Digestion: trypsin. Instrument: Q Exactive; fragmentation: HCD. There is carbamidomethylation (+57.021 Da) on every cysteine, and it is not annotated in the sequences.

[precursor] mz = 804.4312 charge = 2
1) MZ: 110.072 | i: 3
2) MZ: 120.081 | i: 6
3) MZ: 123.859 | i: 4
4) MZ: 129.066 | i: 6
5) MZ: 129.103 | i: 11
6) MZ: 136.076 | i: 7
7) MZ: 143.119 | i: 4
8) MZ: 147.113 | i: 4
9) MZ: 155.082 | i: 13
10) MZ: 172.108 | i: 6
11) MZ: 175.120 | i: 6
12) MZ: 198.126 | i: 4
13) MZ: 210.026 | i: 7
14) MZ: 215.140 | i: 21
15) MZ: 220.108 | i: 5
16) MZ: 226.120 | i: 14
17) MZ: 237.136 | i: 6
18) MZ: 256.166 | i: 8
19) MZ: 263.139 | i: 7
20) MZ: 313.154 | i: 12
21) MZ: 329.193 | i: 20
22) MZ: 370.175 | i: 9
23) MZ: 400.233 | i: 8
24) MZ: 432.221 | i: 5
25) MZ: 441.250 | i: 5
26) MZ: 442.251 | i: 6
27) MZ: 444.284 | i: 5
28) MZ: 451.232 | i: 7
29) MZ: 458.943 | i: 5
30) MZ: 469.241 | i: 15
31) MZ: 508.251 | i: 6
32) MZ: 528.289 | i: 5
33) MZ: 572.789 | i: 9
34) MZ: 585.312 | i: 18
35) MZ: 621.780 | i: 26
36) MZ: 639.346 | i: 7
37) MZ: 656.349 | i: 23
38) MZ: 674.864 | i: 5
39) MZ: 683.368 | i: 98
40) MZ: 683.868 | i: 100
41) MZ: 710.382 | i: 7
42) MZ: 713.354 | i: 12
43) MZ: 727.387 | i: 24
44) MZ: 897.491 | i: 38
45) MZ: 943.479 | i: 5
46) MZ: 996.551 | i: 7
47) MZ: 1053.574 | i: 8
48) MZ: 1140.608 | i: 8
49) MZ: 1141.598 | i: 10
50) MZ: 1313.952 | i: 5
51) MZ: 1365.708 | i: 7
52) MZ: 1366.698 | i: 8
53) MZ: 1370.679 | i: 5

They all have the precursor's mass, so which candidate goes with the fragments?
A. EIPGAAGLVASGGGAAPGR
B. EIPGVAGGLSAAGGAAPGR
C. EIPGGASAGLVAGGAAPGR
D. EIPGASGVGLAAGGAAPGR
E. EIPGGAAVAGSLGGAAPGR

Answer: D (EIPGASGVGLAAGGAAPGR).

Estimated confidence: 99%
Peak annotations:
129.066,int GA
155.082,int PG
175.120,y1
215.140,a2
226.120,int PGA
256.166,int LAA
313.154,int PGAS
329.193,y3
370.175,int PGASG
400.233,y4
469.241,int PGASGV
528.289,y6
585.312,y7
656.349,y8
683.368,y17²⁺
683.868,y17²⁺ isotope
727.387,y9
897.491,y11
996.551,y12
1053.574,y13
1140.608,y14
1365.708,y17